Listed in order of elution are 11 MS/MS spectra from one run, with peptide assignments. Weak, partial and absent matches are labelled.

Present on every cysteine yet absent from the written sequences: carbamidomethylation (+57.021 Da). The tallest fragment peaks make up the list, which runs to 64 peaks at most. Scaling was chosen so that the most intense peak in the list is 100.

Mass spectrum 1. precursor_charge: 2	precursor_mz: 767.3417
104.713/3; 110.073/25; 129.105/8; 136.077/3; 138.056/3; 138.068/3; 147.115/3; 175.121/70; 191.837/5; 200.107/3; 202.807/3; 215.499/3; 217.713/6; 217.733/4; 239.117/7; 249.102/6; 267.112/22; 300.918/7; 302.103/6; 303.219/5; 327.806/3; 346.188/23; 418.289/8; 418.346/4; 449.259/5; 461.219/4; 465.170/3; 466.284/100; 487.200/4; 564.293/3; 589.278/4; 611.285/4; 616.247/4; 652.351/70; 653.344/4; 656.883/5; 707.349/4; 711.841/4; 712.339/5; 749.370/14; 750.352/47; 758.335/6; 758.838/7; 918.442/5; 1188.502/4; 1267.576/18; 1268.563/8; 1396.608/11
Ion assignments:
110.07 Imm-H
136.08 Imm-Y
175.12 y1
239.12 a2
249.10 b2-H2O
267.11 b2
346.19 y3
461.22 y4
487.20 b4
589.28 y5
616.25 b5
758.34 precursor-H2O²⁺
758.84 precursor-NH3²⁺
918.44 y8
1188.50 b10
1267.58 y11
1396.61 y12
Leading candidate: HEGYETEVQN(+0.98)NGR (confidence 99%)
Modified residues: deamidation on N10 | Monoisotopic mass: 1532.6492 Da | Bond coverage: 8 of 12 | Observed mass: 1532.669 Da

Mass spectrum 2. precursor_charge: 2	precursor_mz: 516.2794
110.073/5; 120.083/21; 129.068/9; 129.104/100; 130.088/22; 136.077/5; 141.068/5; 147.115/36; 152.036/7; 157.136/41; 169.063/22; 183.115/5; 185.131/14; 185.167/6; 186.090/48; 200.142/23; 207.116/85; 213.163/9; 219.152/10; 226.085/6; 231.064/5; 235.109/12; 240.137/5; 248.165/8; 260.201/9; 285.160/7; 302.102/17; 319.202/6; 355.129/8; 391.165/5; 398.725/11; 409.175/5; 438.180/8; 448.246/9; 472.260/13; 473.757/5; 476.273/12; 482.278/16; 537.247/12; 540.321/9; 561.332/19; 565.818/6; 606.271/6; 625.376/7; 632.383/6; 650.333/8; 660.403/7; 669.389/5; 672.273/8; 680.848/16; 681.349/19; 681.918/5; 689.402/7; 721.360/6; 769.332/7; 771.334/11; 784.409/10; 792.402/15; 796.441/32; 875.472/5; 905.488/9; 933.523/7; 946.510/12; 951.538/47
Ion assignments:
110.07 Imm-H
120.08 Imm-F
129.10 y1-H2O
130.09 y1-NH3
147.12 y1
207.12 a2
235.11 b2
260.20 y2
398.73 y7²⁺
438.18 GNHE internal
472.26 y8²⁺
625.38 y5
796.44 y7
Leading candidate: SFGNHEVLK picked at isotope +1 (confidence 99%)
Modified residues: none | Monoisotopic mass: 1029.5243 Da | Bond coverage: 5 of 8 | Species: Carnobacterium maltaromaticum | Observed mass: 1030.544 Da (M+1 peak)

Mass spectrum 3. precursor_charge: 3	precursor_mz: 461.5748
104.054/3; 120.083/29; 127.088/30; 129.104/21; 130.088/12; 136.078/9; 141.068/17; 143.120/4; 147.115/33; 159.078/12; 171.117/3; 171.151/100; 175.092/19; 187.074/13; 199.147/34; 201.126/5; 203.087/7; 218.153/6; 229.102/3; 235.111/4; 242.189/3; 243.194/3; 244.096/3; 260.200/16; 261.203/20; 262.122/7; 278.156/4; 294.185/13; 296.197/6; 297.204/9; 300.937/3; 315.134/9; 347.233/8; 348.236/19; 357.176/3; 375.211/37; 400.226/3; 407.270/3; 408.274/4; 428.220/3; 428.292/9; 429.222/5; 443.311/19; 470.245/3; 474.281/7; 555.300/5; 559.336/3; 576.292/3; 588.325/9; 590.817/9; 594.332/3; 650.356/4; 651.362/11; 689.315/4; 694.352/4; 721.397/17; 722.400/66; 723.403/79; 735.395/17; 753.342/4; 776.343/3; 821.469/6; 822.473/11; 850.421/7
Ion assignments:
104.05 Imm-M
129.10 y1-H2O
130.09 y1-NH3
147.12 y1
175.09 a2
201.13 y2-NH3
203.09 b2
218.15 y2
428.29 y4
470.25 y8²⁺
555.30 y10²⁺
559.34 y5
590.82 y11²⁺
Leading candidate: AMAGLDQHMPLAK (confidence 90%)
Modified residues: none | Monoisotopic mass: 1381.6846 Da | Bond coverage: 7 of 12 | Species: Carnobacterium maltaromaticum | Observed mass: 1381.703 Da | Specificity: one end was not made by the enzyme

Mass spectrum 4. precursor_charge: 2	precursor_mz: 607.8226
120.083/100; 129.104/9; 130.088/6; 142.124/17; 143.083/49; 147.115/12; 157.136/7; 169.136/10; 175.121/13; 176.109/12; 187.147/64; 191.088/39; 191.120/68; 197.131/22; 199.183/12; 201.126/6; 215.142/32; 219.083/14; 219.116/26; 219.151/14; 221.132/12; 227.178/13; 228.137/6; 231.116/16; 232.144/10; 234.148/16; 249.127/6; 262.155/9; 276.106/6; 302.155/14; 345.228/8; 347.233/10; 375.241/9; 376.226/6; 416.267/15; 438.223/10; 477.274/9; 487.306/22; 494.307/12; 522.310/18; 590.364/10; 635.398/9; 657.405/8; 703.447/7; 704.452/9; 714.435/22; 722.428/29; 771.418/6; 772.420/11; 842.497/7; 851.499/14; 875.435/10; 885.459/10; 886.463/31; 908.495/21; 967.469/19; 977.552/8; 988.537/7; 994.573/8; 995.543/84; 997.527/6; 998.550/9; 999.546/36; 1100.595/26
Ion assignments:
120.08 Imm-F
175.12 y1
191.12 a2
219.12 b2
262.16 y2
375.24 y3
522.31 y4
635.40 y5
722.43 y6
908.50 y8
Leading candidate: AFSGESLFLSR picked at isotope +1 (confidence 99%)
Modified residues: none | Monoisotopic mass: 1212.6139 Da | Bond coverage: 8 of 10 | Species: Carnobacterium maltaromaticum | Observed mass: 1213.631 Da (M+1 peak)

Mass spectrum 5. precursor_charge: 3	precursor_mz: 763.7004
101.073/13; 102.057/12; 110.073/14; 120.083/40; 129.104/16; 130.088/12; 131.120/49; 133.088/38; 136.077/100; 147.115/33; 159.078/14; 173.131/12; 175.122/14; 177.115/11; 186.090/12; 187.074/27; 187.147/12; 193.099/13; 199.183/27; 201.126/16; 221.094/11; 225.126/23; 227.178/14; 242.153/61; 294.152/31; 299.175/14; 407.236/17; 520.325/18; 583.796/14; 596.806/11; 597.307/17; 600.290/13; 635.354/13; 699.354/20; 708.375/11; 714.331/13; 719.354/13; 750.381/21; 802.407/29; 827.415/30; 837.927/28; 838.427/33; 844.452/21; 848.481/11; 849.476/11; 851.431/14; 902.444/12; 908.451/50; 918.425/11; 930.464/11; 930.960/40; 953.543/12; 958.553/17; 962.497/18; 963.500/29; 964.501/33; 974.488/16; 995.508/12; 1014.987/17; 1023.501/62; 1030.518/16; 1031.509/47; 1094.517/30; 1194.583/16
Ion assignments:
101.07 Imm-Q
102.06 Imm-E
110.07 Imm-H
120.08 Imm-F
129.10 y1-H2O
130.09 y1-NH3
136.08 Imm-Y
147.12 y1
173.13 a2
201.13 b2
294.15 y2
407.24 y3
520.33 y4
600.29 b5
635.35 y5
699.35 b6
750.38 y6
827.42 b7
844.45 y8-CH4SO
851.43 y7
908.45 y8
974.49 b8
1030.52 y10-CH4SO
1031.51 b9
1094.52 y10
1194.58 b10
Leading candidate: ISFDHVQFGYGEGTDDLLM(+15.99)K picked at isotope +1 (confidence 99%)
Modified residues: oxidation on M19 | Monoisotopic mass: 2287.0467 Da | Bond coverage: 15 of 19 | Species: Carnobacterium maltaromaticum | Observed mass: 2288.079 Da (M+1 peak)

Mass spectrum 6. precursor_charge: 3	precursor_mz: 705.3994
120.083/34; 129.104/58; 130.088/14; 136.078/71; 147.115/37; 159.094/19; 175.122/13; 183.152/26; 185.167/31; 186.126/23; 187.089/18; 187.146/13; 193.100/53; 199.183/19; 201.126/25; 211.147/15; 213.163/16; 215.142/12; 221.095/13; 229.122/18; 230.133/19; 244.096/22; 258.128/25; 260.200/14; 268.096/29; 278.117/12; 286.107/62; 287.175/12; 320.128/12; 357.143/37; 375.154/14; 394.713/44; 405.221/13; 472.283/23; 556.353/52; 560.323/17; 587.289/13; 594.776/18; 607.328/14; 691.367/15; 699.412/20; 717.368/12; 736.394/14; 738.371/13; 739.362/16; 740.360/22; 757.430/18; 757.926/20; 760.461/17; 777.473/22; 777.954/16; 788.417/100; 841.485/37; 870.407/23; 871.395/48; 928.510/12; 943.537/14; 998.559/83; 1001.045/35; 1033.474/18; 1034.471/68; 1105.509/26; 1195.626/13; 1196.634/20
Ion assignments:
120.08 Imm-F
175.12 y1
201.13 a2
229.12 b2
287.18 TGK internal
320.13 N(+0.98)GF internal
394.71 y8²⁺
560.32 y6
691.37 y7
699.41 y14²⁺
717.37 b8
788.42 y8
841.49 y18²⁺
943.54 y20²⁺
998.56 y10
1001.05 y21²⁺
1196.63 b13-NH3
Leading candidate: LN(+0.98)GFGAGVLTGKPIPMGGSLAR (confidence 90%)
Modified residues: deamidation on N2 | Monoisotopic mass: 2113.1354 Da | Bond coverage: 9 of 21 | Species: Carnobacterium maltaromaticum | Observed mass: 2113.176 Da

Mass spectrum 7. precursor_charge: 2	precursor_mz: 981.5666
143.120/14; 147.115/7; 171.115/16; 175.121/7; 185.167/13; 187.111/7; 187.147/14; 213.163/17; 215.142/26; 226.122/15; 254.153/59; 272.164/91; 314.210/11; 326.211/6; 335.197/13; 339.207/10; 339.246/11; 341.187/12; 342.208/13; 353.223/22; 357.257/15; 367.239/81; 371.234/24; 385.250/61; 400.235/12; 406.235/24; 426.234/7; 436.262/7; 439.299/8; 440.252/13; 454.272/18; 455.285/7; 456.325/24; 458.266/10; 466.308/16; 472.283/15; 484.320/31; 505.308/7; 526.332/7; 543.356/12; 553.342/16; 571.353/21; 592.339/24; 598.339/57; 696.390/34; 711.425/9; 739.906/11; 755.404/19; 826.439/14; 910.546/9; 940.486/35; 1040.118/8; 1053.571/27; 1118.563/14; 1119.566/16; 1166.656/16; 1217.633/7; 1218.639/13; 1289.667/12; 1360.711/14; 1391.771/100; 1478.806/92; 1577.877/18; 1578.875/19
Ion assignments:
143.12 a2
147.12 y1
171.12 b2
185.17 LV-CO internal
187.11 VS internal
187.15 IT-CO internal
213.16 LV internal
215.14 IT internal
226.12 PQ internal
254.15 b3-H2O
272.16 b3
314.21 TLV internal
335.20 y3
339.21 PQL internal
357.26 a4
367.24 b4-H2O
385.25 b4
406.24 y4
456.33 a5
466.31 b5-H2O
484.32 b5
505.31 y5
543.36 a6
553.34 b6-H2O
571.35 b6
592.34 y6
696.39 y13²⁺
739.91 y14²⁺
755.40 y7
826.44 y8
940.49 y9
1053.57 y10
1166.66 y11
1391.77 y13
1478.81 y14
1577.88 y15
1578.88 y15 iso1
Leading candidate: GITLVSPQLLNAYSVASTK (confidence 99%)
Modified residues: none | Monoisotopic mass: 1961.0833 Da | Bond coverage: 15 of 18 | Species: Carnobacterium maltaromaticum | Observed mass: 1961.119 Da | Specificity: one end was not made by the enzyme

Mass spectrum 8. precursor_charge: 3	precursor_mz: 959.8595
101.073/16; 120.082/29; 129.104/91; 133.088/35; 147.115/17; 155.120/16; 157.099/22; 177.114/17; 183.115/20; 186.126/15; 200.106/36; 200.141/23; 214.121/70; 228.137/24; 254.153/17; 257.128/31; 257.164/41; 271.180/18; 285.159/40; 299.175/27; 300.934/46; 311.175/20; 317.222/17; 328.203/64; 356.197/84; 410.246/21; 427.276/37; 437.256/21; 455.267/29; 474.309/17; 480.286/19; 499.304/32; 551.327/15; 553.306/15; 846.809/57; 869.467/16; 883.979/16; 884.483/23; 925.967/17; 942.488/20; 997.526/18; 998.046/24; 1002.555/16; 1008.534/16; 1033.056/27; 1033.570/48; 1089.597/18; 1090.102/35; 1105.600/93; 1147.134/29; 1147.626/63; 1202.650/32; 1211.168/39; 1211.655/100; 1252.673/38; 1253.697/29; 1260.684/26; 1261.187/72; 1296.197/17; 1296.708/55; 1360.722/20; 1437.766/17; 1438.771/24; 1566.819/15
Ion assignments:
101.07 Imm-Q
120.08 Imm-F
129.10 a2
147.12 y1
157.10 b2
186.13 a3
200.11 GAA internal
214.12 b3
228.14 VGA internal
257.16 a4
285.16 b4
299.18 AVQ internal
317.22 y3
328.20 a5
356.20 b5
437.26 b6-H2O
455.27 b6
480.29 y4
551.33 y5
553.31 y11²⁺
883.98 y17²⁺
884.48 y17²⁺ iso1
998.05 y19²⁺
1033.57 y20²⁺
1090.10 y21²⁺
1105.60 y11
1147.63 y22²⁺
1202.65 y23-H2O²⁺
1211.66 y23²⁺
1252.67 y12
1261.19 y24²⁺
1296.71 y25²⁺
1360.72 y27²⁺
1438.77 precursor²⁺
1566.82 y15
Leading candidate: GVGAAVQDIAN(+0.98)LSIEGKFPGGETLAYGLK picked at isotope +1 (confidence 45%); or GVGAAVQDIANLSIEGKFPGGETLAYGLK picked at isotope +2 (confidence 45%)
Species: Carnobacterium maltaromaticum | Observed mass: 2876.557 Da (M+1 peak)

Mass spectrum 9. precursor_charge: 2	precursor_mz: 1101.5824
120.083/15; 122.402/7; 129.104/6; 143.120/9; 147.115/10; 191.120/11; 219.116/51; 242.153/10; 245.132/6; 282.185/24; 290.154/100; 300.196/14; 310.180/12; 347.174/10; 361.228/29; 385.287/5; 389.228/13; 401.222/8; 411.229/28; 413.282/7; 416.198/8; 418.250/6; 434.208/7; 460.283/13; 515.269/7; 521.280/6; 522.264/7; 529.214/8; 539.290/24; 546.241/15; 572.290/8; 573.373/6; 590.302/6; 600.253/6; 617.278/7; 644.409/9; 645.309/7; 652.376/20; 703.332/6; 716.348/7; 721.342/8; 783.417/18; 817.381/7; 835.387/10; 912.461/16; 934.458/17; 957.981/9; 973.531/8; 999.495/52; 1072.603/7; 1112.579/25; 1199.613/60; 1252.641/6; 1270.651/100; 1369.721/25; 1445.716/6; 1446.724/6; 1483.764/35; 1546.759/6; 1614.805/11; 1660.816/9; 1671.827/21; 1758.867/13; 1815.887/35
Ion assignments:
129.10 y1-H2O
147.12 y1
282.19 b3-H2O
300.20 b3
385.29 a4
413.28 b4
460.28 y4
573.37 y5
644.41 y6
973.53 y9
1072.60 y10
1445.72 y13
1446.72 y13 iso1
1546.76 y14
1660.82 y15
Leading candidate: VSLLQNTDEEVDDVALALEK picked at isotope +1 (confidence 98%)
Modified residues: none | Monoisotopic mass: 2200.1111 Da | Bond coverage: 11 of 19 | Species: Carnobacterium maltaromaticum | Observed mass: 2201.150 Da (M+1 peak)

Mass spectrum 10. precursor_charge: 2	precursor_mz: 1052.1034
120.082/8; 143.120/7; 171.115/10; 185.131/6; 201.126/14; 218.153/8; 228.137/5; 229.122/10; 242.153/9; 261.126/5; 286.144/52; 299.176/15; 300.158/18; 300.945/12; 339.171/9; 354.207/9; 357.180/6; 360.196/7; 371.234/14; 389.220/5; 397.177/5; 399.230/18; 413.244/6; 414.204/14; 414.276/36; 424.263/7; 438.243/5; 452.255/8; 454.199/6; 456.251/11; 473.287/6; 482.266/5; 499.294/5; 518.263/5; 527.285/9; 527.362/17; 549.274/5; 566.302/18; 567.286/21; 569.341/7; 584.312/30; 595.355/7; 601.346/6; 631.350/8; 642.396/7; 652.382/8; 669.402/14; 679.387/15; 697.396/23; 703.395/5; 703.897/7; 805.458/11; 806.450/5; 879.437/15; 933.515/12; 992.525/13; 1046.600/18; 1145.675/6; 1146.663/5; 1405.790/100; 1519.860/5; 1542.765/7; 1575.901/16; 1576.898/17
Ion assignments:
143.12 a2
171.12 b2
201.13 y2-NH3
218.15 y2
229.12 LD internal
242.15 IQ internal
261.13 PY internal
286.14 b3
299.18 IQG internal
357.18 DIQ internal
360.20 PYV internal
371.23 a4
399.23 b4
414.20 DIQG internal
414.28 y4
499.29 a5
527.29 b5
527.36 y5
566.30 b6-H2O
567.29 b6-NH3
584.31 b6
601.35 PYVIQ internal
642.40 y6
669.40 a7
679.39 b7-H2O
697.40 b7
703.40 y12²⁺
703.90 y12²⁺ iso1
805.46 y7
933.52 y8
1046.60 y9
1145.68 y10
1405.79 y12
1575.90 y14
1576.90 y14 iso1
Leading candidate: GLDIQGLPYVIQYDLPVAK picked at isotope +1 (confidence 99%)
Modified residues: none | Monoisotopic mass: 2101.1459 Da | Bond coverage: 14 of 18 | Species: Carnobacterium maltaromaticum | Observed mass: 2102.192 Da (M+1 peak)

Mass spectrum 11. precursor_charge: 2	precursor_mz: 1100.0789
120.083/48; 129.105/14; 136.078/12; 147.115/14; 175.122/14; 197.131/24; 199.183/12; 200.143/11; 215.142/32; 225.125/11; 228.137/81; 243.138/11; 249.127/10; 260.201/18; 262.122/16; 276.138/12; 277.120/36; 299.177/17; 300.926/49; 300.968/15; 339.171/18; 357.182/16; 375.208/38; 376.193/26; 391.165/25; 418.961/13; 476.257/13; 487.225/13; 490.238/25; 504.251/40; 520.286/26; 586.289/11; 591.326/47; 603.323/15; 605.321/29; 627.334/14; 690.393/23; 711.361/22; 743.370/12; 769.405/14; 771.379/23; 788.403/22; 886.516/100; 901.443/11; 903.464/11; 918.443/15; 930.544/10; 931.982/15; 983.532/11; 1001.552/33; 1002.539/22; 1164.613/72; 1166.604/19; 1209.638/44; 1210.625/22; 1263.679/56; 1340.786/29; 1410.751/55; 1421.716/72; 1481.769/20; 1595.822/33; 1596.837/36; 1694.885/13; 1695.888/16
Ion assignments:
120.08 Imm-F
129.11 y1-H2O
136.08 Imm-Y
147.12 y1
197.13 PV internal
200.14 a2
215.14 EL-CO internal
225.13 EL-H2O internal
228.14 b2
243.14 EL internal
249.13 FE-CO internal
260.20 y2
262.12 NF internal
277.12 FE internal
375.21 b3
376.19 FEV internal
391.17 NFE internal
476.26 a4
487.23 b4-NH3
490.24 NFEV internal
504.25 b4
520.29 y4
586.29 b5-NH3
591.33 y5
603.32 b5
690.39 y6
771.38 b7-NH3
788.40 b7
886.52 y8
903.46 y16-H2O²⁺
918.44 b8-NH3
983.53 y9-H2O
1001.55 y9
1164.61 y10
1263.68 y11
1410.75 y12
1481.77 y13
1595.82 y14
1596.84 y14 iso1
1694.89 y15
1695.89 y15 iso1
Leading candidate: LNFEVNAFVYDPVVAMELK picked at isotope +1 (confidence 99%)
Modified residues: none | Monoisotopic mass: 2197.1129 Da | Bond coverage: 15 of 18 | Species: Carnobacterium maltaromaticum | Observed mass: 2198.143 Da (M+1 peak)

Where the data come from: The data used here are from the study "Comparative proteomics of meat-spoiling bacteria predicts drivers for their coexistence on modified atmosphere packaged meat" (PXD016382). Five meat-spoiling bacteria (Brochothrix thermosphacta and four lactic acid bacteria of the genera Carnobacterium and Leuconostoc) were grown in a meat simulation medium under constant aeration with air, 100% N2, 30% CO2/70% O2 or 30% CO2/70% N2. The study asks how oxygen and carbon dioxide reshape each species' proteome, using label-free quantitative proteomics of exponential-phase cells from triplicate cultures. The sample: material: bacterial cells; medium: meat simulation medium; time: exponential growth phase. The sample was digested using trypsin. Instrument: Q Exactive HF-X (fragmentation by HCD).